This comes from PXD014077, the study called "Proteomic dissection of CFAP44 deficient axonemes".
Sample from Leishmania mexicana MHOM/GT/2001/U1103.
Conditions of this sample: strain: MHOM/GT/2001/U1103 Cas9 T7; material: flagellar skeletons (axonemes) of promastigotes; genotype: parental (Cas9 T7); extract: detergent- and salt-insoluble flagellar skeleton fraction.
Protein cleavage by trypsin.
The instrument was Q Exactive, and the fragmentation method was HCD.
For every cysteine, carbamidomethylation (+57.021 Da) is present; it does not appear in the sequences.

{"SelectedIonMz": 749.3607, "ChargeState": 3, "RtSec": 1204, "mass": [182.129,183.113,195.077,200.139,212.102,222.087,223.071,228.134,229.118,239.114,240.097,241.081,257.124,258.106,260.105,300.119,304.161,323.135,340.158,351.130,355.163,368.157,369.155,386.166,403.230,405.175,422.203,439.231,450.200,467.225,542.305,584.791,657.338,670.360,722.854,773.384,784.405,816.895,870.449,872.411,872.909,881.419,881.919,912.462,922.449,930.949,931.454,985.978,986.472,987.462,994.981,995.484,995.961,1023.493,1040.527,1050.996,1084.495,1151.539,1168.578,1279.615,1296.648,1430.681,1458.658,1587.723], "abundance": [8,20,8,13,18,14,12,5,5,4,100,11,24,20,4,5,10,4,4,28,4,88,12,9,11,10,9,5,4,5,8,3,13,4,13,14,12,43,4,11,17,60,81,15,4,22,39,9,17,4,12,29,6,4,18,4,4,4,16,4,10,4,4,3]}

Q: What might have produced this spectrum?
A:
* EQQVESTMQQQQNQRVER - 99%

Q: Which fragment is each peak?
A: [(304.161, "y2"), (403.230, "y3"), (657.338, "y10^2"), (722.854, "y11^2"), (773.384, "y12^2"), (816.895, "y13^2"), (881.419, "y14^2"), (930.949, "y15^2"), (994.981, "y16^2"), (258.106, "b2"), (386.166, "b3"), (542.305, "y4-17"), (670.360, "y5-17"), (784.405, "y6-17"), (912.462, "y7-17"), (1040.527, "y8-17"), (1168.578, "y9-17"), (584.791, "y9-17^2"), (1296.648, "y10-17"), (872.411, "y14-18^2"), (872.909, "y14-17^2"), (922.449, "y15-17^2"), (985.978, "y16-18^2"), (986.472, "y16-17^2"), (240.097, "b2-18"), (241.081, "b2-17"), (368.157, "b3-18"), (467.225, "b4-18"), (200.139, "internal QV-28"), (228.134, "internal QV"), (229.118, "internal VE"), (257.124, "internal QQ"), (260.105, "internal MQ"), (881.919, "y14^2 13C"), (931.454, "y15^2 13C"), (995.484, "y16^2 13C")]